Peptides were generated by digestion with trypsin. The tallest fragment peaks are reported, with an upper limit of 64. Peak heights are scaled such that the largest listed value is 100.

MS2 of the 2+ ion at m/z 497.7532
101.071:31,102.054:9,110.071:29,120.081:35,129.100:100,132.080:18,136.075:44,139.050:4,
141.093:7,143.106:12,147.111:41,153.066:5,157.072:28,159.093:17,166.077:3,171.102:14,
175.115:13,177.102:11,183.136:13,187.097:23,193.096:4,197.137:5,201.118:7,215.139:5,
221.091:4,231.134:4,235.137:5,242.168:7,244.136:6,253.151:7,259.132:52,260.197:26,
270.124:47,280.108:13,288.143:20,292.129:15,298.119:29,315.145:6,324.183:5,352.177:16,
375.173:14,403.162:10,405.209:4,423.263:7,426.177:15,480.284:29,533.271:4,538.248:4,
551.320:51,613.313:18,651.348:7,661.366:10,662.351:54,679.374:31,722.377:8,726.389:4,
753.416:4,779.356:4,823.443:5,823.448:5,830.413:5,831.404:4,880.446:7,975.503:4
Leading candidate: EWQAGYLK [high]
PTMs: none | Theoretical neutral mass: 993.4920 Da | Error: -0.1 ppm | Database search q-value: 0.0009
Ion assignments: 147.111: y1+; 260.197: y2+; 423.263: y3+; 480.284: y4+; 551.320: y5+; 679.374: y6+; 662.351: y6-NH3+; 298.119: b2-H2O+; 426.177: b3-H2O+; 102.054: a1+; 292.129: internal AGY; 101.071: Imm-Q; 136.075: Imm-Y; 159.093: Imm-W